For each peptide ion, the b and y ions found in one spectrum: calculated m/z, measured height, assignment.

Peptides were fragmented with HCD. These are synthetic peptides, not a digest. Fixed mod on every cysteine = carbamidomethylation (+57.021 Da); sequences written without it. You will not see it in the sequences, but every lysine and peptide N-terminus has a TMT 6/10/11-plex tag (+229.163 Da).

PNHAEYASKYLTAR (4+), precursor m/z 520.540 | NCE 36
	175.119;31 <y1>
	246.156;3 <y2>
	289.666;100 <b3(2+)>
	325.185;39 <b4(2+)>
	347.204;5 <y3>
	389.706;47 <b5(2+)>
	441.266;98 <b2>
	460.288;7 <y4>
	471.238;12 <b6(2+)>
	486.270;10 <b9(3+)>
	490.808;9 <y6(2+)>
	534.324;35 <y7(2+)>
	540.624;2 <b10(3+)>
	546.965;4 <y12(3+)>
	569.843;52 <y8(2+)>
	578.325;33 <b3>
	612.002;3 <b12(3+)>
	623.351;12 <y5>
	635.681;4 <b13(3+)>
	649.362;6 <b4>
	651.374;87 <y9(2+)>
	715.896;98 <y10(2+)>
	751.414;53 <y11(2+)>
	778.405;8 <b5>

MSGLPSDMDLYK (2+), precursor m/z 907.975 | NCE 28
	361.211;35 <b1>
	376.276;50 <y1>
	448.243;16 <b2>
	505.264;22 <b3>
	539.339;18 <y2>
	599.305;7 <y8(2+)>
	618.348;100 <b4>
	652.423;55 <y3>
	767.450;7 <y4>
	802.433;6 <b6>
	898.491;42 <y5>
	917.460;43 <b7>
	1163.527;26 <b9>
	1197.602;68 <y8>
	1276.611;6 <b10>
	1367.708;9 <y10>
	1454.740;12 <y11>

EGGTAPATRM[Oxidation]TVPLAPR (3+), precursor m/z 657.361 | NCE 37
	175.119;38 <y1>
	272.172;34 <y2>
	277.176;4 <y5(2+)>
	343.209;12 <y3>
	359.213;23 <b1>
	416.234;9 <b2>
	456.293;6 <y4>
	473.256;16 <b3>
	535.793;10 <b9(2+)>
	553.346;61 <y5>
	574.303;62 <b4>
	614.845;1 <y11(2+)>
	645.341;100 <b5>
	652.414;70 <y6>
	659.835;3 <b11(2+)>
	663.372;27 <y12(2+)>
	742.393;6 <b6>
	753.462;25 <y7>
	813.430;22 <b7>
	814.437;7 <b14(2+)>
	914.478;15 <b8>

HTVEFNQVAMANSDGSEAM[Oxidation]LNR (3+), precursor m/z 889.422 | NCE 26
	175.119;4 <y1>
	289.162;4 <y2>
	348.698;2 <b4(2+)>
	367.229;2 <b1>
	402.246;4 <y3>
	422.232;4 <b5(2+)>
	468.277;2 <b2>
	479.253;17 <b6(2+)>
	543.282;100 <b7(2+)>
	549.281;3 <y4>
	567.345;6 <b3>
	592.817;55 <b8(2+)>
	605.262;1 <y11(2+)>
	620.318;9 <y5>
	628.335;67 <b9(2+)>
	640.780;1 <y12(2+)>
	693.856;9 <b10(2+)>
	696.388;9 <b4>
	706.301;2 <y13(2+)>
	729.374;8 <b11(2+)>
	749.361;5 <y6>
	786.396;3 <b12(2+)>
	829.912;3 <b13(2+)>
	836.393;5 <y7>
	843.456;8 <b5>
	893.415;16 <y8>
	957.499;11 <b6>
	1008.441;12 <y9>
	1023.973;2 <b17(2+)>
	1059.492;2 <b18(2+)>
	1085.558;12 <b7>
	1095.474;15 <y10>
	1133.009;2 <b19(2+)>
	1184.626;12 <b8>
	1209.516;21 <y11>
	1255.663;17 <b9>
	1280.554;18 <y12>
	1386.704;5 <b10>
	1411.594;12 <y13>
	1457.741;4 <b11>
	1482.631;13 <y14>
	1581.700;3 <y15>

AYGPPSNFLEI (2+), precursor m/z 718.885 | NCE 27
	261.145;11 <y2>
	464.271;11 <b2>
	521.297;36 <y4>
	618.345;14 <b4>
	802.430;19 <b6>
	916.477;100 <y8>
	1063.541;78 <b8>
	1176.625;53 <b9>
	1305.668;8 <b10>

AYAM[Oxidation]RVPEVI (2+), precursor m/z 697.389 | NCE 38
	132.102;12 <y1>
	231.170;35 <y2>
	301.207;100 <b1>
	360.213;9 <y3>
	419.726;58 <b5(2+)>
	457.266;58 <y4>
	464.271;49 <b2>
	469.260;11 <b6(2+)>
	535.308;58 <b3>
	556.334;7 <y5>
	582.308;51 <b8(2+)>
	631.842;14 <b9(2+)>
	682.343;7 <b4>
	712.435;23 <y6>
	1093.571;5 <y9>